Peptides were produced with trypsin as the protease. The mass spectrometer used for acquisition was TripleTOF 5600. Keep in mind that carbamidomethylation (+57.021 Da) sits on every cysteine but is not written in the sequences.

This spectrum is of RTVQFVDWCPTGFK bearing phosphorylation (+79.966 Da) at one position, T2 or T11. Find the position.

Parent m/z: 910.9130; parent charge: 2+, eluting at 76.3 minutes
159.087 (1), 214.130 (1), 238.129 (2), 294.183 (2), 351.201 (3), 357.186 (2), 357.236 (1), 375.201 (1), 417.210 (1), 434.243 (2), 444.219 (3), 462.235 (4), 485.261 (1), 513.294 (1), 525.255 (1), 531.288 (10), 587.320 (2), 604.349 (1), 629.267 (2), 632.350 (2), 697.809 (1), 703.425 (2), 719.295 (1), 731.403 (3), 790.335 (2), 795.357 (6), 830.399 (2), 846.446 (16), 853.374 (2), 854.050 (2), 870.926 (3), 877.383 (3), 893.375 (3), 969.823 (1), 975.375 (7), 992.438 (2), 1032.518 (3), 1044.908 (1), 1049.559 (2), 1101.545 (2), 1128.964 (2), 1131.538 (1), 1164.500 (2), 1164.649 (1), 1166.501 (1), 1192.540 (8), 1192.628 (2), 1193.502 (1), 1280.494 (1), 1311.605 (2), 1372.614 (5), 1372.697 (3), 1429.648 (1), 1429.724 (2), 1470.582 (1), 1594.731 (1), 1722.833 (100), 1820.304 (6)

The answer is T11, corresponding to RTVQFVDWCPT(+79.97)GFK. With the modification on T11 there is a fit to b7 at 846.446, y7 at 975.375 and b9 at 1192.540; with it on T2 there is not.

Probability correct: 0.99
Interpreted peaks:
- y2, 294.183
- y3, 351.201
- int(VQF), 375.201
- y4-H3PO4, 434.243
- y5-H3PO4, 531.288
- y5, 629.267
- b5, 632.350
- b7, 846.446
- y7, 975.375
- y8-H3PO4, 992.438
- b8, 1032.518
- b9, 1192.540
- b12-H3PO4, 1429.648